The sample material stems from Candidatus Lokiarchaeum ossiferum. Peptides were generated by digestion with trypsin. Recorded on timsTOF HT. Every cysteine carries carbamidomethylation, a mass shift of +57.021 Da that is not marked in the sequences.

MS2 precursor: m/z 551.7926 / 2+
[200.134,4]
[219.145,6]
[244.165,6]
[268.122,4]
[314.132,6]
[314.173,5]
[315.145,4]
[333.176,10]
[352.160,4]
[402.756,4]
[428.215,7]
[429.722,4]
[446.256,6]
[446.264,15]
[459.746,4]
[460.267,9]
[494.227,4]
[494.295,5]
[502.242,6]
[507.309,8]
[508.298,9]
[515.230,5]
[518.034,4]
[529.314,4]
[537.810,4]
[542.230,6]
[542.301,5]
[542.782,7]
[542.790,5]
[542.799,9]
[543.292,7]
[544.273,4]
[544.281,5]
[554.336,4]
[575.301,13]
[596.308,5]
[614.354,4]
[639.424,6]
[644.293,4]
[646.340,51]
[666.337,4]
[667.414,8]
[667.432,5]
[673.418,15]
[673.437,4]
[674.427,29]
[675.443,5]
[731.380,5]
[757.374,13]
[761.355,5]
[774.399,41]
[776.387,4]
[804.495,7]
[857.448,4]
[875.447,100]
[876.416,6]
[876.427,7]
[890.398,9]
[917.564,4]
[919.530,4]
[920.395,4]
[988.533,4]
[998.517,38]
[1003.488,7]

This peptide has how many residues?
Peptide length = 10 residues.

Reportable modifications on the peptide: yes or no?
No modification to report.

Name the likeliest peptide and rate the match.
NLTQAELADK, probability 99%

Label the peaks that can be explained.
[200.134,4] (unknown)
[219.145,6] (unknown)
[244.165,6] (unknown)
[268.122,4] (unknown)
[314.132,6] (unknown)
[314.173,5] (int AEL)
[315.145,4] (unknown)
[333.176,10] (y3)
[352.160,4] (unknown)
[402.756,4] (unknown)
[428.215,7] (unknown)
[429.722,4] (unknown)
[446.256,6] (unknown)
[446.264,15] (y4)
[459.746,4] (unknown)
[460.267,9] (unknown)
[494.227,4] (unknown)
[494.295,5] (unknown)
[502.242,6] (unknown)
[507.309,8] (unknown)
[508.298,9] (unknown)
[515.230,5] (unknown)
[518.034,4] (unknown)
[529.314,4] (unknown)
[537.810,4] (unknown)
[542.230,6] (unknown)
[542.301,5] (unknown)
[542.782,7] (precursor-H2O^2+)
[542.790,5] (unknown)
[542.799,9] (unknown)
[543.292,7] (unknown)
[544.273,4] (unknown)
[544.281,5] (unknown)
[554.336,4] (unknown)
[575.301,13] (y5)
[596.308,5] (unknown)
[614.354,4] (unknown)
[639.424,6] (unknown)
[644.293,4] (unknown)
[646.340,51] (y6)
[666.337,4] (unknown)
[667.414,8] (unknown)
[667.432,5] (unknown)
[673.418,15] (unknown)
[673.437,4] (unknown)
[674.427,29] (unknown)
[675.443,5] (unknown)
[731.380,5] (unknown)
[757.374,13] (y7-NH3)
[761.355,5] (unknown)
[774.399,41] (y7)
[776.387,4] (unknown)
[804.495,7] (unknown)
[857.448,4] (y8-H2O)
[875.447,100] (y8)
[876.416,6] (unknown)
[876.427,7] (unknown)
[890.398,9] (unknown)
[917.564,4] (unknown)
[919.530,4] (unknown)
[920.395,4] (unknown)
[988.533,4] (y9)
[998.517,38] (unknown)
[1003.488,7] (unknown)

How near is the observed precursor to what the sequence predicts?
Calculated m/z 551.7906 implies an error of +3.7 ppm.

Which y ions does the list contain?
y3, y4, y5, y6, y7, y8 and y9.

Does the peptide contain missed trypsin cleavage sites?
None were missed.